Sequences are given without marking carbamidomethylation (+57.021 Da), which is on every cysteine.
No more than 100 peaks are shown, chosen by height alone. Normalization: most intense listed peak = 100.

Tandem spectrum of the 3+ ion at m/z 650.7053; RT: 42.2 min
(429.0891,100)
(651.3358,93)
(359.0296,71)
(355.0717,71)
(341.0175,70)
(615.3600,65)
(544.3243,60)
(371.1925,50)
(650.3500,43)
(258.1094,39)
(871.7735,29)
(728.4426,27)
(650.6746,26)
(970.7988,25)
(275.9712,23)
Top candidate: AADLIPAAESGLLLAGAALGR (90%)
Calculated mass: 1949.0946 Da
Share of listed intensity explained: 30%
Bonds covered: 5 of 20
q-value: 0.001
Source protein: ADP-ribosylglycohydrolase family protein (MXAN_4452, Q1D400)
Residues: 198-218
Species: Myxococcus xanthus
Neutral mass: 1949.094 Da
Annotation: 258.1094 = b3, 371.1925 = b4, 544.3243 = y6, 615.3600 = y7, 728.4426 = y8

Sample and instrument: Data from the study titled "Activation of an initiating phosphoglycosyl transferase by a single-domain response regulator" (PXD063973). The sample derives from Myxococcus xanthus DK 1622. Protease: trypsin. Peptides were fragmented with HCD and the spectra were recorded on Orbitrap Exploris 480.